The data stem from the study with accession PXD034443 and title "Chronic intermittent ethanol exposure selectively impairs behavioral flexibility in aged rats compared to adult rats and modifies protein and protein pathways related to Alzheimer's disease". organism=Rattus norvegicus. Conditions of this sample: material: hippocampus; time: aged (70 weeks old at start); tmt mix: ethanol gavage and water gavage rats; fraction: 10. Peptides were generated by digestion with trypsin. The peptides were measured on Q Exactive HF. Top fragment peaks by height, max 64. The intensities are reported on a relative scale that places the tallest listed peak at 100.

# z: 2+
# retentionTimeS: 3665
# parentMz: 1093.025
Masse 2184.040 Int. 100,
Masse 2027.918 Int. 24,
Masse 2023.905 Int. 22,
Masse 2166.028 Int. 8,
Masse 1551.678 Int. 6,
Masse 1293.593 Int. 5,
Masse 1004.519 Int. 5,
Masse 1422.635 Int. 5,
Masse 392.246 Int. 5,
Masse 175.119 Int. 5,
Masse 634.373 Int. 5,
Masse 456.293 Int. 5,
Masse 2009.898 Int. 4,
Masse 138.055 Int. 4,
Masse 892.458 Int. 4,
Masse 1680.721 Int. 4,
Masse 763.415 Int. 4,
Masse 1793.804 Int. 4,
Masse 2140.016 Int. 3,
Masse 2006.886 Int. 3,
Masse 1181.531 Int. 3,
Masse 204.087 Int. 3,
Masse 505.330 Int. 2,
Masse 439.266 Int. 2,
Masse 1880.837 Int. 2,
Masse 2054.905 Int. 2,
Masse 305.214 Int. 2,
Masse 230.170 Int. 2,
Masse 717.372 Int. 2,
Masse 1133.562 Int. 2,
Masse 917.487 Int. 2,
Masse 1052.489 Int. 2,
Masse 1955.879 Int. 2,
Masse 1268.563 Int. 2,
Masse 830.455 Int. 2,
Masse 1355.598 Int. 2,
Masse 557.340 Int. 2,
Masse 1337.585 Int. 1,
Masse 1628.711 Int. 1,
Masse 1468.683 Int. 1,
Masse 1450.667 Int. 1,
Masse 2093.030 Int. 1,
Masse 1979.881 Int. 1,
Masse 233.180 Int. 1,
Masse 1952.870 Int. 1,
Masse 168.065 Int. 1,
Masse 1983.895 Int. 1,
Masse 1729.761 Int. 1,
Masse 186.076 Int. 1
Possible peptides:
1. [TMTpro]-SLEEEC[Carbamidomethyl]ESSLC[Carbamidomethyl]TPALR [99%]
Explained intensity: 31%; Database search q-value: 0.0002; Species: Rattus norvegicus; Measured neutral mass: 2184.035 Da
Peak labels:
175.12	y1
305.21	tag ion
392.25	b1
439.27	y4-NH3
456.29	y4
505.33	b2
557.34	y5
634.37	b3
717.37	y6
763.42	b4
830.46	y7
892.46	b5
917.49	y8
1004.52	y9
1052.49	b6
1133.56	y10
1181.53	b7
1268.56	b8
1293.59	y11
1337.59	b9-H2O
1355.60	b9
1422.64	y12
1450.67	b10-H2O
1468.68	b10
1551.68	y13
1628.71	b11
1680.72	y14
1729.76	b12
1793.80	y15